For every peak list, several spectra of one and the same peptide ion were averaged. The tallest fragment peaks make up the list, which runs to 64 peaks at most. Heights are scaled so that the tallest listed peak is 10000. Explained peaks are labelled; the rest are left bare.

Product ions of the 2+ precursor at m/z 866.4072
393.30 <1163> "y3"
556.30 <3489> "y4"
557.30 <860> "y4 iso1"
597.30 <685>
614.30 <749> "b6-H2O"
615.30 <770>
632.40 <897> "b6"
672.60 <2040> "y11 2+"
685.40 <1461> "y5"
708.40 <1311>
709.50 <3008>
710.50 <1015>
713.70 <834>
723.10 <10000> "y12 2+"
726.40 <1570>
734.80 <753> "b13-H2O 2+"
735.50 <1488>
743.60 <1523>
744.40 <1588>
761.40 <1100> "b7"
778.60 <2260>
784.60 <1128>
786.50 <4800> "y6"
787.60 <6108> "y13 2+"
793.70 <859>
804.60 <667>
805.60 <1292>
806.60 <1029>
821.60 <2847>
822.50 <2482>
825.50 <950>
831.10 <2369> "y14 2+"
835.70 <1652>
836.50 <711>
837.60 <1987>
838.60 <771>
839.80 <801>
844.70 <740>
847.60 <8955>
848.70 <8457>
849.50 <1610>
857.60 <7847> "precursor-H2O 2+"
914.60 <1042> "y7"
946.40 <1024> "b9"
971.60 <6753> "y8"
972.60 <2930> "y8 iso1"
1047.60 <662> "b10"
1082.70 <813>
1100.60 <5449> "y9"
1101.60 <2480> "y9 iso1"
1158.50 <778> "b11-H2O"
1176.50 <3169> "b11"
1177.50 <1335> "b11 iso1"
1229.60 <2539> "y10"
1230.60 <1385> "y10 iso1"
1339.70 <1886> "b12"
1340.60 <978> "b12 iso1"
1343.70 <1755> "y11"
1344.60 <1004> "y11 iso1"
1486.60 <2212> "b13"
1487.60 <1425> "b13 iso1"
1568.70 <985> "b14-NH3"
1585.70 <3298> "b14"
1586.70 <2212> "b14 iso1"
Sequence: ASETNEEGKTEYFVK - 0.99
Molecular formula: C75H114N18O29 | Monoisotopic mass: 1730.7999 Da | Share of listed intensity explained: 62% | Protein's organism: Schizosaccharomyces pombe | Order not shown by the fragments: none

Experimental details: Sampled organism(s): Schizosaccharomyces pombe. The experiment used CID for fragmentation. Fragments were measured at unit resolution, so match them within 0.5 m/z.